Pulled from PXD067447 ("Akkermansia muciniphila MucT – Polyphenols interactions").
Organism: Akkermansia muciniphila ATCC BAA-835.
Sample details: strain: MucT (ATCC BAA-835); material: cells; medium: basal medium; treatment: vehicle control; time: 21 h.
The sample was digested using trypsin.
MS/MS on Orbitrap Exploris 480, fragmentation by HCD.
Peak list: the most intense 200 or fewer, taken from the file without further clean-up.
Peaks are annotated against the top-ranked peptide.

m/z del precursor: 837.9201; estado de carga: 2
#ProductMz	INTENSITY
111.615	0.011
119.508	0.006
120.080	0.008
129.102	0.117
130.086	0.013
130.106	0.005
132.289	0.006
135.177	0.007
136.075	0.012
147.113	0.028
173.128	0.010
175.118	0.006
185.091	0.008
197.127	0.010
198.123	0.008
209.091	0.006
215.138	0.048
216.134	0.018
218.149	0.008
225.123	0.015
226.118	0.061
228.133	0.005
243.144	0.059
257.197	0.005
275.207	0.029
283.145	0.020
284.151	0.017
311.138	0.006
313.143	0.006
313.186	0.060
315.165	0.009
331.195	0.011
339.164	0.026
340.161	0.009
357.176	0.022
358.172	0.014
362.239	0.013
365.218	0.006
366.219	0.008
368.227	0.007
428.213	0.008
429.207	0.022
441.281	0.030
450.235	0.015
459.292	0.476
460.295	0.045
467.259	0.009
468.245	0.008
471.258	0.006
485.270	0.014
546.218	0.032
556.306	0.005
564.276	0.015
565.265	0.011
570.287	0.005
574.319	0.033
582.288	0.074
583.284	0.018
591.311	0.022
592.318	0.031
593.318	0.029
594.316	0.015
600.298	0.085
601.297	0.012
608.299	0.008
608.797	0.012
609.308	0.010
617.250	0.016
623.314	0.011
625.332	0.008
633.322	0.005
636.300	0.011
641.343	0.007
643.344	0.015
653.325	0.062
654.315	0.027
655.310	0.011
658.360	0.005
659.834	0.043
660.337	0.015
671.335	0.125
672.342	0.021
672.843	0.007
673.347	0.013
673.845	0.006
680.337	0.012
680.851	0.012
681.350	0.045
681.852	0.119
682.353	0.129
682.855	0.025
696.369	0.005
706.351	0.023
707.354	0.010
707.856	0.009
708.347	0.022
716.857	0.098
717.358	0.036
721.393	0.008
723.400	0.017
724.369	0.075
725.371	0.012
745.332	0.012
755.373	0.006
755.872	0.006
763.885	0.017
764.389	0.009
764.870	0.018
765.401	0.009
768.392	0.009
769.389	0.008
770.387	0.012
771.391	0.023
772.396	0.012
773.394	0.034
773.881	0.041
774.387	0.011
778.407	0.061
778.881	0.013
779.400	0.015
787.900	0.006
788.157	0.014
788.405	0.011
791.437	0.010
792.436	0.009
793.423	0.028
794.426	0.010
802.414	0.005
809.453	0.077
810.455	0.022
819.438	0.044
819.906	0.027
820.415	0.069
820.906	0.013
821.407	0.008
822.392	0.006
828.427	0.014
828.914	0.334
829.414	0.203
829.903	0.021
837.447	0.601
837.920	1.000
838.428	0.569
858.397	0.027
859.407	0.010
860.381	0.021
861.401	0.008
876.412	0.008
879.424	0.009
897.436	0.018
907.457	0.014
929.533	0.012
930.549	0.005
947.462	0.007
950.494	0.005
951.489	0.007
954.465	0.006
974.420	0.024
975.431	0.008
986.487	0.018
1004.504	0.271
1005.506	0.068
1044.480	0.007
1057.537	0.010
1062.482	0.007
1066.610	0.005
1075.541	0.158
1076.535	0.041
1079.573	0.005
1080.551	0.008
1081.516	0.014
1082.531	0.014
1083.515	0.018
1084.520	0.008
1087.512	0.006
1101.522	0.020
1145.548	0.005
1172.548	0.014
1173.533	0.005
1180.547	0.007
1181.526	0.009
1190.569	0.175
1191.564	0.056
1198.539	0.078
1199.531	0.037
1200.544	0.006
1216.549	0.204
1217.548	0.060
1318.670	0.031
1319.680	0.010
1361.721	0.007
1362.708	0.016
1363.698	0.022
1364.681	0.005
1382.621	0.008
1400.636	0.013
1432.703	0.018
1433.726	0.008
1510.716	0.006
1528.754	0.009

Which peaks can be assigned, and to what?
ion	m/z
y1	147.113
y2	275.207
y3	362.239
y4	459.292
y5	574.319
y6	721.393
y7	778.407
y8	907.457
y9	1004.504
y10	1075.541
y11	1190.569
y12	1318.670
y12++	659.834
y13	1432.703
y13++	716.857
y14++	773.394
b3	357.176
b4	485.270
b5	600.298
b6	671.335
b7	768.392
b8	897.436
b10	1101.522
b11	1216.549
b13	1400.636
b14++	764.870
y1-H2O	129.102
y1-NH3	130.086
y2-H2O	257.197
y4-H2O	441.281
y5-H2O	556.306
y9-H2O	986.487
y10-H2O	1057.537
y11-H2O	1172.548
y11-NH3	1173.533
y13-NH3++	708.347
b2-H2O	225.123
b3-H2O	339.164
b4-H2O	467.259
b4-NH3	468.245
b5-H2O	582.288
b6-H2O	653.325
b6-NH3	654.315
b8-H2O	879.424
b10-H2O	1083.515
b11-H2O	1198.539
b13-H2O	1382.621
b14-H2O	1510.716
a2	215.138
a6	643.344
p-H2O++	828.914
p++	837.920
PS internal	185.091
SK-H2O internal	198.123
SK internal	216.134
LN internal	228.133
NK internal	243.144
PSK internal	313.186
KDA internal	315.165
NKD internal	358.172
DPSK internal	428.213
NKDA internal	429.207
LNKD internal	471.258
PEGFD internal	546.218
F immonium	120.080
y1-H2O 13C	130.106
y4 13C	460.295
b5 13C	601.297
y12++ 13C	660.337
b6 13C	672.342
b6 13C2	673.347
y13++ 13C	717.358
b7 13C	769.389
p-H2O++ 13C	829.414
p++ 13C	838.428
y9 13C	1005.506
y10 13C	1076.535
b10-H2O 13C	1084.520
y11 13C	1191.564
b11 13C	1217.548
y12 13C	1319.680

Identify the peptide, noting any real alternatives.
1) ELNKDAPEGFDPSKK | 0.99

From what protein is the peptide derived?
Outer membrane chaperone Skp (OmpH) (Amuc_0405, B2UND1), residues 183 to 197.

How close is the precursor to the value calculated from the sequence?
By calculation the m/z is 837.9203, which means an error of -0.2 ppm.